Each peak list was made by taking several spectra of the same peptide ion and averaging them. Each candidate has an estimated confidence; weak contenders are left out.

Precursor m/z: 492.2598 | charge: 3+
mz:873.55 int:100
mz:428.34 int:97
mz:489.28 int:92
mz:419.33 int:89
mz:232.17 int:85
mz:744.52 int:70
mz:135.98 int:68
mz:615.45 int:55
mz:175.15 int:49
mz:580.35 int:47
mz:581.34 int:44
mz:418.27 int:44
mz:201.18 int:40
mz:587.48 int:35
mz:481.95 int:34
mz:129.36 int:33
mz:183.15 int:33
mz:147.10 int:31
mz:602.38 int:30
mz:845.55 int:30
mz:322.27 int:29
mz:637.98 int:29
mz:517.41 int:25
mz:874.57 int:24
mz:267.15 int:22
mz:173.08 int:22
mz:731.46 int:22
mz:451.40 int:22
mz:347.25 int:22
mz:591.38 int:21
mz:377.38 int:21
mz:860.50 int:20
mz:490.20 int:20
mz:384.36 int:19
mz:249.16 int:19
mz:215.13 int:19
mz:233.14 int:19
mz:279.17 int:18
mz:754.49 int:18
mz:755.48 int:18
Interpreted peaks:
mz,ion
175.15,y1
232.17,y2
347.25,y3
418.27,y4
489.28,y5
602.38,y6
731.46,y7
860.50,y8
419.33,b3
615.45,b5
744.52,b6
873.55,b7
215.13,y2-NH3
135.98,Y immonium
490.20,y5 M+1
874.57,b7 M+1
Best candidate: RVYPVEELAADGR
Conf.: 99%
Modified residues: none; Molecular formula: C64H103N19O21; Monoisotopic mass: 1473.7576 Da; Cleavages seen: 9 of 12; Order not fixed by the main ion series: R1-Y3, P4-V5

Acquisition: Origin (species): Zea mays. MS2 fragmentation method: HCD. Fragments were measured at unit resolution, so match them within 0.5 m/z.